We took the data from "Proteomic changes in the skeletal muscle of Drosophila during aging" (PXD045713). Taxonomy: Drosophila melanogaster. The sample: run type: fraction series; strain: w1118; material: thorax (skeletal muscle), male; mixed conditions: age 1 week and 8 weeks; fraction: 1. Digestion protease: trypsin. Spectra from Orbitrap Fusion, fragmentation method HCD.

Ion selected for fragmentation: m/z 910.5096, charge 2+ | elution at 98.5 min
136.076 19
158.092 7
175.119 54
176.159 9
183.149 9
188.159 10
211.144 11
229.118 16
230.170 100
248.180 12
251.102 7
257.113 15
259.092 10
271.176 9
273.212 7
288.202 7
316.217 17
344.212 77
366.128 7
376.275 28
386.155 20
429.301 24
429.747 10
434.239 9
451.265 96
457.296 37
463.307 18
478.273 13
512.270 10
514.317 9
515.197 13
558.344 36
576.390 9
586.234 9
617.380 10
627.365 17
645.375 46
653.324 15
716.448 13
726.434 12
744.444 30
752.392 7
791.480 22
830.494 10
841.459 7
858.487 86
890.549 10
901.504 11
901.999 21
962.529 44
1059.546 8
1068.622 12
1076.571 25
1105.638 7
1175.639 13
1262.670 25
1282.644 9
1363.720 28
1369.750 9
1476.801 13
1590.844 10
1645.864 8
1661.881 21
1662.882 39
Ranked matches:
#1 [+229.1629]-NLTSVNPLVSDYIR (confident)
Modifications: a TMT 6/10/11-plex tag on the N-terminus | Formula: C78[13C]4H135N20[15N]O25 | Theoretical neutral mass: 1819.0043 Da | Share of listed intensity explained: 74% | Species: Drosophila melanogaster | Observed mass: 1819.005 Da
Marked peaks:
136.076 imm(Y)
158.092 y1-NH3
175.119 y1
183.149 int. PL-CO
211.144 int. PL
230.170 cleaved tag
271.176 y2-NH3
288.202 y2
316.217 a1
344.212 b1
366.128 int. SDY
429.301 a2
434.239 y3-NH3
451.265 y3
457.296 b2
512.270 int. PLVSD
558.344 b3
617.380 a4
627.365 b4-H2O
645.375 b4
653.324 y5
716.448 a5
726.434 b5-H2O
744.444 b5
752.392 y6
830.494 a6
841.459 b6-NH3
858.487 b6
901.504 prec-H2O^2
901.999 prec-NH3^2
962.529 y8
1059.546 y9-NH3
1068.622 b8
1076.571 y9
1175.639 y10
1262.670 y11
1363.720 y12
1369.750 b11
1476.801 y13